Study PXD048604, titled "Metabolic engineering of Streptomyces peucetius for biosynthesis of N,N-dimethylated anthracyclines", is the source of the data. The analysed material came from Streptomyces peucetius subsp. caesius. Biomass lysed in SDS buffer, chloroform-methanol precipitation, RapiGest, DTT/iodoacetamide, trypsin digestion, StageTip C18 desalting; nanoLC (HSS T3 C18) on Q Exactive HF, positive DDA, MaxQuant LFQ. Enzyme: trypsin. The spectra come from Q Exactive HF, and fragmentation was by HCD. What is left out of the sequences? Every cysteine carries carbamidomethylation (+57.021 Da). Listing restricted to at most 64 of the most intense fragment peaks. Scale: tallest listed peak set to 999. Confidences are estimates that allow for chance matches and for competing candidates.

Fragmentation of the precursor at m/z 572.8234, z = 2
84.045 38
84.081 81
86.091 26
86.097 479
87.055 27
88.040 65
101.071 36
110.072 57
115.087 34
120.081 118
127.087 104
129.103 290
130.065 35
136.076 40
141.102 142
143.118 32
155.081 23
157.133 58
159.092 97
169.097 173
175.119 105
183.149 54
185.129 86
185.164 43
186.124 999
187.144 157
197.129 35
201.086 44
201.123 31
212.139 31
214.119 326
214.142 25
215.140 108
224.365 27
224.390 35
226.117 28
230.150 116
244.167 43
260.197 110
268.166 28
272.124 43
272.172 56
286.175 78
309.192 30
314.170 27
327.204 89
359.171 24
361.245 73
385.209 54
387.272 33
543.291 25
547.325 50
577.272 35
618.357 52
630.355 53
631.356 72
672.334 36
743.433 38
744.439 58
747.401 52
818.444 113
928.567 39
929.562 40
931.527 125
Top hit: NVLAEAWTKL
Confidence in the match: 0.99
Also possible: -
Modifications: none; Chemical formula: C53H85N13O15; Theoretical neutral mass: 1143.6288 Da; Backbone bonds with an ion: 7 of 9; Observed mass: 1143.632 Da; Order not fixed by the main ion series: N1-V2, K9-L10
What each peak is:
84.045 38 imm(E-H2O)
84.081 81 imm(K-NH3)
86.091 26 none
86.097 479 imm(L/I)
87.055 27 a1
88.040 65 none
101.071 36 none
110.072 57 none
115.087 34 none
120.081 118 none
127.087 104 none
129.103 290 none
130.065 35 none
136.076 40 none
141.102 142 none
143.118 32 none
155.081 23 none
157.133 58 int. LA-CO
159.092 97 imm(W)
169.097 173 none
175.119 105 none
183.149 54 none
185.129 86 int. LA
185.164 43 none
186.124 999 a2
187.144 157 none
197.129 35 none
201.086 44 int. AE
201.123 31 none
212.139 31 int. TK-H2O
214.119 326 b2
214.142 25 none
215.140 108 none
224.365 27 none
224.390 35 none
226.117 28 none
230.150 116 int. TK
244.167 43 none
260.197 110 y2
268.166 28 none
272.124 43 int. AEA
272.172 56 none
286.175 78 none
309.192 30 b3-H2O
314.170 27 int. LAE
327.204 89 b3
359.171 24 int. AWT
361.245 73 y3
385.209 54 int. LAEA
387.272 33 none
543.291 25 none
547.325 50 y4
577.272 35 none
618.357 52 y5
630.355 53 none
631.356 72 none
672.334 36 none
743.433 38 none
744.439 58 none
747.401 52 y6
818.444 113 y7
928.567 39 none
929.562 40 none
931.527 125 y8